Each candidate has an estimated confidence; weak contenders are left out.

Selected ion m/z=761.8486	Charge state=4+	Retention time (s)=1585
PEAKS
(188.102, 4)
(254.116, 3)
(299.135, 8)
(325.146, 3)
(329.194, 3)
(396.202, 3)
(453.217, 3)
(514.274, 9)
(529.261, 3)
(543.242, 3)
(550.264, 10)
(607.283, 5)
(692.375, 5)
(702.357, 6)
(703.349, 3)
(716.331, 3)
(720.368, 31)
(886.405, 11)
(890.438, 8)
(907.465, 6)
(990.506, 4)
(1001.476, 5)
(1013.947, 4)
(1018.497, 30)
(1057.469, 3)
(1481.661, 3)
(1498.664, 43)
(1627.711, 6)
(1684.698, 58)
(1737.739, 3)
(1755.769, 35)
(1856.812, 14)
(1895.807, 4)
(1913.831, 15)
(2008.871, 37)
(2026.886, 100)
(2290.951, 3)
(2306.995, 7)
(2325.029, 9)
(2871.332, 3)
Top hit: GPP(ox)GPQGLP(ox)GQP(ox)GTAGEP(ox)GRDGNP(ox)GSDGQPGR
Confidence in the match: leaning, 70%
Observed mass: 3043.365 Da
Peak identities:
| m/z | ion |
|---|---|
| 299.135 | internal P(ox)GQ |
| 329.194 | y3 |
| 514.274 | y5 |
| 543.242 | y16(3+) |
| 550.264 | b6 |
| 607.283 | b7 |
| 692.375 | a8 |
| 702.357 | b8-H2O |
| 703.349 | b8-NH3 |
| 716.331 | y7 |
| 720.368 | b8 |
| 886.405 | y9 |
| 890.438 | b10 |
| 990.506 | a11 |
| 1001.476 | b11-NH3 |
| 1013.947 | y21(2+) |
| 1018.497 | b11 |
| 1057.469 | y11 |
| 1498.664 | y15 |
| 1627.711 | y16 |
| 1737.739 | y18-H2O |
| 1755.769 | y18 |
| 1856.812 | y19 |
| 1895.807 | y20-H2O |
| 1913.831 | y20 |
| 2008.871 | y21-H2O |
| 2026.886 | y21 |
| 2306.995 | y24-H2O |
| 2325.029 | y24 |

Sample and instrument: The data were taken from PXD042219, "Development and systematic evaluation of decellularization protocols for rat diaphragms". Organism(s): Rattus norvegicus. The protease used was trypsin. Instrument: impact II.